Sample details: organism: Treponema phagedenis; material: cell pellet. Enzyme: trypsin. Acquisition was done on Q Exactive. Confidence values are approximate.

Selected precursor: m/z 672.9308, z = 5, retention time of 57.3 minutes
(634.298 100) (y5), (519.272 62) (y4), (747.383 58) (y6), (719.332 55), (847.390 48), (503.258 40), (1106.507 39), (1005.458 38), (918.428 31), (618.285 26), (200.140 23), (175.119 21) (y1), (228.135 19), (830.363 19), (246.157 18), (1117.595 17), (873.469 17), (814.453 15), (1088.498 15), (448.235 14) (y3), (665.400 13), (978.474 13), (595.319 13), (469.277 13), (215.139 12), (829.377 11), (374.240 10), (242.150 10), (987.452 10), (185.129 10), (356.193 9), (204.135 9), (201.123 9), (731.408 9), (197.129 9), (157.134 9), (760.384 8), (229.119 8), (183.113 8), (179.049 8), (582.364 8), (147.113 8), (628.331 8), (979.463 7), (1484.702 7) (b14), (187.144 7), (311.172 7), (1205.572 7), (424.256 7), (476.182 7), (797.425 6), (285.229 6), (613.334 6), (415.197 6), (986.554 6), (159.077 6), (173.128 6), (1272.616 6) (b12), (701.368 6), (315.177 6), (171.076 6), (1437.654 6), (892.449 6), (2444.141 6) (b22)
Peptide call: KIFTSESVGEGHPDKLC[Carbamidomethyl]DQISDAVLDAC[Carbamidomethyl]LR
Assignment confidence: 0.45
Lower-ranked matches: KLFTSESVGEGHPDKLC[Carbamidomethyl]DQISDAVLDAC[Carbamidomethyl]LR [0.45]
Mass alone cannot separate the I and L versions.
Observed mass: 3359.618 Da
Likely also present: IAGLNITMVTSAQTDQEAR (3+, m/z 673.68): b2 = 185.129, b3 = 242.150, y2 = 246.157, b5 = 469.277, y4 = 503.258, b6 = 582.364, y5 = 618.285, y6 = 719.332, b8 = 814.453, y7 = 847.390, y8 = 918.428, y9 = 1005.458, y10 = 1106.507, y11 = 1205.572